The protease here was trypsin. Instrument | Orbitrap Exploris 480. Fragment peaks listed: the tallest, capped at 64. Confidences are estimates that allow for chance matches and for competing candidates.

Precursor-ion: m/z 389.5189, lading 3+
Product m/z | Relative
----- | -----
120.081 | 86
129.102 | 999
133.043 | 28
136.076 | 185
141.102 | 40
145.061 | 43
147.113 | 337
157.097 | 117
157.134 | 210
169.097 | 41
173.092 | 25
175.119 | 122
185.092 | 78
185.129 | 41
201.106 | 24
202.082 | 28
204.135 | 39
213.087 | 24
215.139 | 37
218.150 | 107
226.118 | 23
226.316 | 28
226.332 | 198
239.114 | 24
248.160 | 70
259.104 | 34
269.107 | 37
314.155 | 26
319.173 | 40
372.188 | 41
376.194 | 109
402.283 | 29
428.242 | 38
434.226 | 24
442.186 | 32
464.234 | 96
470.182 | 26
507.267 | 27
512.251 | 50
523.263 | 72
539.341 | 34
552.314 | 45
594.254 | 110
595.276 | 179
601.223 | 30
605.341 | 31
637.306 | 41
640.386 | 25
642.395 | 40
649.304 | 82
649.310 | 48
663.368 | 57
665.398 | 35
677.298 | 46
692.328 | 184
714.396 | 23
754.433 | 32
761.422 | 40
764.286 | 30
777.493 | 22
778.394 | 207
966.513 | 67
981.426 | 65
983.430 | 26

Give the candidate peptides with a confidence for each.
GKGGSMHMYAK, confident

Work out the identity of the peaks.
y1-H2O = 129.102 | y1 = 147.113 | Imm-Y = 136.076 | y2 = 218.150 | y9 = 981.426 | y4 = 512.251 | y5 = 649.310 | b2-NH3 = 169.097 | b3-NH3 = 226.118

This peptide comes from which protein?
Pyruvate dehydrogenase E1 component subunit alpha, somatic form, mitochondrial (Pdha1, P26284), residues 148 to 158; it is shared, with other genes numbering 2.

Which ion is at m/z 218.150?
m/z 218.150 is labelled y2, which refers to the last 2 residues (AK), charge 1+.

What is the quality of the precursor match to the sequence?
The error is -2.0 ppm, given a calculated m/z of 389.5197.